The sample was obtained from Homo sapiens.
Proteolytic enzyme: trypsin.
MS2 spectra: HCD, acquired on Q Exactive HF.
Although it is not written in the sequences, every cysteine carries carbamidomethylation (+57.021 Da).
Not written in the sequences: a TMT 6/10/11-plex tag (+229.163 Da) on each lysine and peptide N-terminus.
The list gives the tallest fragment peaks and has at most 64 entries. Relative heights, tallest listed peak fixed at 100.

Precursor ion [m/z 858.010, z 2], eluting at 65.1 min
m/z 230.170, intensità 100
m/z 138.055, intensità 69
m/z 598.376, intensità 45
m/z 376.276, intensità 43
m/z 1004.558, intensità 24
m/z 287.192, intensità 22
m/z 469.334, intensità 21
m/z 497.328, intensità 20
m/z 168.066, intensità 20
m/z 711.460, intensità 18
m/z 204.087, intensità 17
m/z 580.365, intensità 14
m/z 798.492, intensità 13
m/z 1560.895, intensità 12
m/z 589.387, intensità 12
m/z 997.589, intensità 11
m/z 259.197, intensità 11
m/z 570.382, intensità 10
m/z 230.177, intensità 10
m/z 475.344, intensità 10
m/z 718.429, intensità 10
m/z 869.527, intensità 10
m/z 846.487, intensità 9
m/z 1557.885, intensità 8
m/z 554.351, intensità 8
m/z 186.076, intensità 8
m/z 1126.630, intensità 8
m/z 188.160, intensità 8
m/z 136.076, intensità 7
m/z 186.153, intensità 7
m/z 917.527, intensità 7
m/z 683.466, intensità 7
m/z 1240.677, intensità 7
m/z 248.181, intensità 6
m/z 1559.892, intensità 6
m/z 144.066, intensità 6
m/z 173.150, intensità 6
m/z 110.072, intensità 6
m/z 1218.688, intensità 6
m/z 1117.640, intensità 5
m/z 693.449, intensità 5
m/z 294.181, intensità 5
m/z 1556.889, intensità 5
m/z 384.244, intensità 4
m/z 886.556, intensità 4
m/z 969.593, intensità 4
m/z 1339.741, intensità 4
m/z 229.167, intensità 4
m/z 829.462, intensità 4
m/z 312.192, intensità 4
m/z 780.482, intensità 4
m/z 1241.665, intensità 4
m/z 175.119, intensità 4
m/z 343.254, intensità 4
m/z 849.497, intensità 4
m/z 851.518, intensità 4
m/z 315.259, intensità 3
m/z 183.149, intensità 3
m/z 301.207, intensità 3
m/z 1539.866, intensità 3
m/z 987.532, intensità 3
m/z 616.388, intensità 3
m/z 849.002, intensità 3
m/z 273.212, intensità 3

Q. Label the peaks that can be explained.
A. 376.276 [y1] | 475.344 [y2] | 589.387 [y3] | 718.429 [y4] | 846.487 [y5] | 917.527 [y6] | 1004.558 [y7] | 1117.640 [y8] | 1218.688 [y9] | 287.192 [b1] | 384.244 [b2] | 497.328 [b3] | 598.376 [b4] | 711.460 [b5] | 798.492 [b6] | 869.527 [b7] | 997.589 [b8] | 1126.630 [b9] | 1240.677 [b10] | 1339.741 [b11] | 829.462 [y5-NH3] | 987.532 [y7-NH3] | 580.365 [b4-H2O] | 693.449 [b5-H2O] | 780.482 [b6-H2O] | 851.518 [b7-H2O] | 259.197 [a1] | 469.334 [a3] | 570.382 [a4] | 683.466 [a5] | 969.593 [a8] | 849.002 [precursor-H2O 2+] | 849.497 [precursor-NH3 2+] | 294.181 [internal-PLT-H2O] | 312.192 [internal-PLT] | 230.170 [intact tag]

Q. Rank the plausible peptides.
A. GPLTISAQENVK
Reliability: 0.99
Next best: none

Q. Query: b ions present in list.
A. b1, b2, b3, b4, b5, b6, b7, b8, b9, b10 and b11.

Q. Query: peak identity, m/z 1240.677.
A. The peak at m/z 1240.677 belongs to b10, i.e. the first 10 residues (GPLTISAQEN), charge 1+.